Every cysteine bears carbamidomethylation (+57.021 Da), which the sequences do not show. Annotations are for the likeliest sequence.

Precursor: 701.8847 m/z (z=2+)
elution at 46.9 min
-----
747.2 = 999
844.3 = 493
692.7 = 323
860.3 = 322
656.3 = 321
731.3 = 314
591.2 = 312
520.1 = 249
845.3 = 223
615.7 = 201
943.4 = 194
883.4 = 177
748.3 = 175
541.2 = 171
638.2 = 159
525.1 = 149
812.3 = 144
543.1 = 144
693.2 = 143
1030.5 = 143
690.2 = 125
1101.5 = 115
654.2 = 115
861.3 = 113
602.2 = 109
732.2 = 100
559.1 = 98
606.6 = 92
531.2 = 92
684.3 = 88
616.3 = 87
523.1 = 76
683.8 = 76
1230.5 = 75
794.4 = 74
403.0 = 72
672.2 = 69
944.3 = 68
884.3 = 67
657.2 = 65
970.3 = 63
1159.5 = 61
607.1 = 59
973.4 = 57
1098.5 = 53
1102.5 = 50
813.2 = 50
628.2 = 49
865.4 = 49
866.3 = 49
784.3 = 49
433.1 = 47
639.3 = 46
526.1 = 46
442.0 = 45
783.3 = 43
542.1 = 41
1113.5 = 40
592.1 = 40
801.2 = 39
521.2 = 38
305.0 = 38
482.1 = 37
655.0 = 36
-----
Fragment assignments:
* 305.0 = y_3
* 433.1 = y_4
* 520.1 = y_5
* 591.2 = y_6
* 690.2 = y_7
* 747.2 = y_8
* 860.3 = y_9
* 973.4 = y_10
* 1030.5 = y_11
* 1159.5 = y_12
* 1230.5 = y_13
* 615.7 = y_13++
* 543.1 = b_6
* 656.3 = b_7
* 812.3 = b_9
* 883.4 = b_10
* 970.3 = b_11
* 1098.5 = b_12
* 672.2 = y_7-H2O
* 525.1 = b_6-H2O
* 638.2 = b_7-H2O
* 794.4 = b_9-H2O
* 865.4 = b_10-H2O
* 628.2 = a_7
* 784.3 = a_9
* 692.7 = precursor-H2O++
* 521.2 = y_5 isotope
* 592.1 = y_6 isotope
* 639.3 = b_7-H2O isotope
* 657.2 = b_7 isotope
* 748.3 = y_8 isotope
* 813.2 = b_9 isotope
* 861.3 = y_9 isotope
* 884.3 = b_10 isotope
Possible peptides:
1. TAAEGLIGVASQGTK	highly likely, 90%
Mods: none
Elemental formula: C59H103N17O22
Error: +6.0 ppm
Matched intensity: 61%
Cleavages seen: 11 of 14
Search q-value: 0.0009
Neutral mass: 1401.755 Da
Residues whose order the peaks leave open: T1-A2, G13-K15

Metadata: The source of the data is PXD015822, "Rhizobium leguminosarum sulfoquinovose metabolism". Sample origin: Rhizobium cf. leguminosarum. Experimental condition: material: whole cell lysate; treatment: sulfoquinovose. Peptides were produced with trypsin as the protease. Peptides were fragmented with CID and the spectra were recorded on LTQ Orbitrap Elite. MS2 resolution: low (0.5 m/z tolerance).